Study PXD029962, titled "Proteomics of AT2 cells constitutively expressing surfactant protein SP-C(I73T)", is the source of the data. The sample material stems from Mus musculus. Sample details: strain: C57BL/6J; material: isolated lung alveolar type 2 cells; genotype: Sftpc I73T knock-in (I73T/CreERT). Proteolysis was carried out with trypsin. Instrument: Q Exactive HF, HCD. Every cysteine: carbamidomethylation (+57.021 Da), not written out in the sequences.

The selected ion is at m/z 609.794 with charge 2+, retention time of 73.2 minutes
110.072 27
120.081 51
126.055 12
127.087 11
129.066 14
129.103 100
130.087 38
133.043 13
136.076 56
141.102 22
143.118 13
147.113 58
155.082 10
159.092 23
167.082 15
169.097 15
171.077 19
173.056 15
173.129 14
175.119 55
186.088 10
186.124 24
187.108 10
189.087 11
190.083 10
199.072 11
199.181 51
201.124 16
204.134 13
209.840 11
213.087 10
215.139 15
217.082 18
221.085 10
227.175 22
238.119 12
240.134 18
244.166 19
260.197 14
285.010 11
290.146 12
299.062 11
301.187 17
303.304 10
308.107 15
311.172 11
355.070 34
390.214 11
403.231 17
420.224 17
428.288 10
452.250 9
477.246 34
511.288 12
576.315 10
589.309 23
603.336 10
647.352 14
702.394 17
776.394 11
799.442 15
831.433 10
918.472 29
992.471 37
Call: DGQSELWIDR - 99%
Formula: C52H79N15O19
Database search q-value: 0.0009
Precursor neutral mass: 1217.573 Da
Assignments: 175.119 (y(1)); 290.146 (y(2)); 403.231 (y(3)); 589.309 (y(4)); 702.394 (y(5)); 831.433 (y(6)); 918.472 (y(7)); 173.056 (b(2)); 159.092 (immonium W)